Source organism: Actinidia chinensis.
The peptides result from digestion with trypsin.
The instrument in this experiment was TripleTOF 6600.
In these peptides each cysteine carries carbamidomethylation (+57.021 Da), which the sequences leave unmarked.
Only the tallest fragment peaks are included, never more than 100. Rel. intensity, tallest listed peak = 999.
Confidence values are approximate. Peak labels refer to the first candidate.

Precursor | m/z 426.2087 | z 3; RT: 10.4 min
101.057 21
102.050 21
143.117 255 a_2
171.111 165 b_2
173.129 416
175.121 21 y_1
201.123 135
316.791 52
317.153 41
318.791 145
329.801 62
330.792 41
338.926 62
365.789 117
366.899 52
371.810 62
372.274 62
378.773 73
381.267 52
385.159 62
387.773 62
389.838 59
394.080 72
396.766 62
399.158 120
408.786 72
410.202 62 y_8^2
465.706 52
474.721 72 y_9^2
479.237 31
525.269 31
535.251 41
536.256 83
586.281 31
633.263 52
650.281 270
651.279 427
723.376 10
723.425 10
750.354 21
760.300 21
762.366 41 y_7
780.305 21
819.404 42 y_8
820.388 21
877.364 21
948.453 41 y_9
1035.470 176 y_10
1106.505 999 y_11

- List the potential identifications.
  AVASEGGTDDAKR
Conf.: high
Not ruled out: none found

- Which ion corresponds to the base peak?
  Peak at m/z 1106.505, assigned y_11: the last 11 residues (ASEGGTDDAKR), charge 1+.

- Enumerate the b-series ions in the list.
  b2.

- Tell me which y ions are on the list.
  y1, y7, y8, y9, y10 and y11.

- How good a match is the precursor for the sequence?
  With a calculated m/z of 426.2091, the error comes to -1.0 ppm.